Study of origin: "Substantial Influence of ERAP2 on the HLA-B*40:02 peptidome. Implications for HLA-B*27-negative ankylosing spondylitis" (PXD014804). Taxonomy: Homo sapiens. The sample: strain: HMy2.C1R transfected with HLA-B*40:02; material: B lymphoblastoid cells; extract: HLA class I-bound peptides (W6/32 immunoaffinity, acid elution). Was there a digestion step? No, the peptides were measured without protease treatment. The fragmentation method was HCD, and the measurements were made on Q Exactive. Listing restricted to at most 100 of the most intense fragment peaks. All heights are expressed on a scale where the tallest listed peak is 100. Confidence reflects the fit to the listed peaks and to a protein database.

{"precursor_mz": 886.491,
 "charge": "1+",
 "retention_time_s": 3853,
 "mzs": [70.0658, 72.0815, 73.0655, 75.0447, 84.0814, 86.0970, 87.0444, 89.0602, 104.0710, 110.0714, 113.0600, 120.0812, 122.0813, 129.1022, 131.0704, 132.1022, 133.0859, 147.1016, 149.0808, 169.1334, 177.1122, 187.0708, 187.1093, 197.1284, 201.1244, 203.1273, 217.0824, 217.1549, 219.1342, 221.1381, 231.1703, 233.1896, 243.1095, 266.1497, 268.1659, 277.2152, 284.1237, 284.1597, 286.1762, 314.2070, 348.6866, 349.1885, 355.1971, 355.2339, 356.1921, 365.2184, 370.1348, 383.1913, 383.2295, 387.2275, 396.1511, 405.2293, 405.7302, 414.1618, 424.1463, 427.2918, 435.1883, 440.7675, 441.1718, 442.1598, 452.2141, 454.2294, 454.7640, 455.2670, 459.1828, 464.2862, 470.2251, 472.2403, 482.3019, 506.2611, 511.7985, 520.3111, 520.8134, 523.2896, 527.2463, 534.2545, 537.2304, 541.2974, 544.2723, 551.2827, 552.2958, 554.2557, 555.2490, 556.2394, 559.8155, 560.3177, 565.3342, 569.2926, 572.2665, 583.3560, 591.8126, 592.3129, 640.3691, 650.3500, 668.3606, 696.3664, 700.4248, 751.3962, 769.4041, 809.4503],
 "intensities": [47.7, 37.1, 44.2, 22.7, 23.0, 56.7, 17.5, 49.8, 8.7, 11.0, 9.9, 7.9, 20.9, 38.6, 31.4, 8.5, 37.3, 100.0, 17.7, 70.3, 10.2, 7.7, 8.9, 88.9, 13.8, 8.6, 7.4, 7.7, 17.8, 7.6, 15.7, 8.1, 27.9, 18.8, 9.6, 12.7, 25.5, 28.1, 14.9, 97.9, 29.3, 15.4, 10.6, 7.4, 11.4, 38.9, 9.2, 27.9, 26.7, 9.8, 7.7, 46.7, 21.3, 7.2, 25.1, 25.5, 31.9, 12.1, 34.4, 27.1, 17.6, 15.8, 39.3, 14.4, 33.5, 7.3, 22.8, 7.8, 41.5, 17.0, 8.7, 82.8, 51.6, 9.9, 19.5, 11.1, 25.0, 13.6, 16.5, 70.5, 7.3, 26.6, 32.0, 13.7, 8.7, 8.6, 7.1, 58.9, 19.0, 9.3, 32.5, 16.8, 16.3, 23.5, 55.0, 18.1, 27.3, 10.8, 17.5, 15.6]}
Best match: GEPVSVVTV
Reliability: high
Chemical formula: C39H67N9O14
Bonds covered: 7 of 8
Source protein: FH1/FH2 domain-containing protein 1 (FHOD1, Q9Y613)
Precursor neutral mass: 885.484 Da
Order not shown by the fragments: G1-E2
Labelled peaks: b6-H2O (551.2827); b6 (569.2926); b7 (668.3606); P immonium (70.0658); V immonium (72.0815); b4 (383.1913); y7 (700.4248); b3 (284.1237); b7-H2O (650.3500); b5 (470.2251); y2 (219.1342); b5-H2O (452.2141); b8 (769.4041); a7 (640.3691); y2-H2O (201.1244); a6 (541.2974); b8-H2O (751.3962); a4 (355.1971); b2 (187.0708)